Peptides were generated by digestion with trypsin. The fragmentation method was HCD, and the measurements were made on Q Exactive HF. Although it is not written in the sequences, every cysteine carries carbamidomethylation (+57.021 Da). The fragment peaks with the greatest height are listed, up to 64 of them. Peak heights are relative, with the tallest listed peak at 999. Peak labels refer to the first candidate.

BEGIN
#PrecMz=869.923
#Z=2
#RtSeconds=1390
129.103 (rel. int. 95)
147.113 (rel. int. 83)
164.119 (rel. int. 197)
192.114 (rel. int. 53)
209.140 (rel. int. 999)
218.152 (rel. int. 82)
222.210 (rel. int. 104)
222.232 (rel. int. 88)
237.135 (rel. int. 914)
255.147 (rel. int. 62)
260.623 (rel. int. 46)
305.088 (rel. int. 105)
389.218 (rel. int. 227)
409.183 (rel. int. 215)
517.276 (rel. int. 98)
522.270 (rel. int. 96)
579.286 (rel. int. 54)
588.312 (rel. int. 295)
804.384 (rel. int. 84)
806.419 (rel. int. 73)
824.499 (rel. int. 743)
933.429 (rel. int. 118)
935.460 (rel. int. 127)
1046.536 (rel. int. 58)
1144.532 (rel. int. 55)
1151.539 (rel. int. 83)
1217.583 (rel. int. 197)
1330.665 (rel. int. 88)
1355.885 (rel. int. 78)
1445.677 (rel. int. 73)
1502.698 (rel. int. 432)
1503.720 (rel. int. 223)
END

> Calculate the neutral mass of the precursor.
Applying (m/z − 1.00728) × 2 yields 1737.831 Da.

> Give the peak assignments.
* 209.140 = a2
* 237.135 = b2
* 1502.698 = y15
* 588.312 = y6
* 389.218 = y4
* 409.183 = b4
* 1217.583 = y12
* 935.460 = b9
* 933.429 = y9
* 517.276 = y5
* 522.270 = b5
* 129.103 = y1-H2O
* 1330.665 = y13
* 804.384 = y8
* 147.113 = y1
* 1151.539 = b11
* 218.152 = y2
* 806.419 = b8
* 1445.677 = y14
* 579.286 = b6

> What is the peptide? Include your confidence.
  HVGDLGNLETDAQGNAK | 99%

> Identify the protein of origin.
Superoxide dismutase [Cu-Zn] (SMACR_05035, A0A8S9A5J0), residues 81 to 97.

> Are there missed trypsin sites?
No site was missed.